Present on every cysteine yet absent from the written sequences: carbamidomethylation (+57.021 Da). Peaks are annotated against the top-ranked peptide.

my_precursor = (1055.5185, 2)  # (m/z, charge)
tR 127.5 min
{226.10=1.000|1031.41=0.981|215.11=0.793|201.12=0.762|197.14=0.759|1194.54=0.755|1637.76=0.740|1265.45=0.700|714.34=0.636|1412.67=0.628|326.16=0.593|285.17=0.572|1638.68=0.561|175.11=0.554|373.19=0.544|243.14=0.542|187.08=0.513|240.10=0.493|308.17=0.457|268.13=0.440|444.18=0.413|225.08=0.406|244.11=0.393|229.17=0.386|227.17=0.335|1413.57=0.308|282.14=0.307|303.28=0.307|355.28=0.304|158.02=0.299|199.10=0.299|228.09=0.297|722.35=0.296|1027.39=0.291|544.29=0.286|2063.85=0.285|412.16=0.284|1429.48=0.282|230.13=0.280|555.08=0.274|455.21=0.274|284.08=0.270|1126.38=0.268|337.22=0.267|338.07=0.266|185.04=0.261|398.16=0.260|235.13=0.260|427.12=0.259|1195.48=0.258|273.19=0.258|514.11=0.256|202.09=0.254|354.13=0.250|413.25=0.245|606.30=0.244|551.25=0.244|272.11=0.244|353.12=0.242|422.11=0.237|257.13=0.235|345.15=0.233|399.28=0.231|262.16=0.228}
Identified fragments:
m/z 175.11: y1+ +R
m/z 303.28: y2+ +Q
m/z 544.29: y4+ +LQ
m/z 714.34: y6+ +GL
m/z 1031.41: y9+ +GME
m/z 1194.54: y10+ +Y
m/z 1265.45: y11+ +A
m/z 1412.67: y12+ +F
m/z 1637.76: y14+ +PQ
m/z 243.14: b2+ +EI
m/z 158.02: y1-NH3+
m/z 285.17: y2-H2O+
m/z 225.08: b2-H2O+
m/z 326.16: b3-H2O+
m/z 455.21: b4-H2O+
m/z 215.11: a2+
m/z 1195.48: y10+ isotope
m/z 1413.57: y12+ isotope
m/z 1638.68: y14+ isotope
Peptide call: EITEPQFAYGMEGLLQQR
Probability correct: 99%
Modified residues: none; Molecular formula: C93H144N24O30S; Precursor error: +1.1 ppm; Matched intensity: 40%; Bond coverage: 10 of 17; Taxon: Escherichia coli; Observed mass: 2109.022 Da; Order not fixed by the main ion series: E1-I2, T3-E4, P5-Q6, G10-E12, G13-L14, L15-Q16

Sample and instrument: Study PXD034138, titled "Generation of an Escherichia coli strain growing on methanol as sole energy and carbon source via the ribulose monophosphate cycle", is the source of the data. The sample material stems from Escherichia coli. Sample details: material: cells. Digestion of the proteins employed trypsin. The peptides were measured on Orbitrap Fusion Lumos. Fragment masses are of low resolution, good to about 0.5 m/z.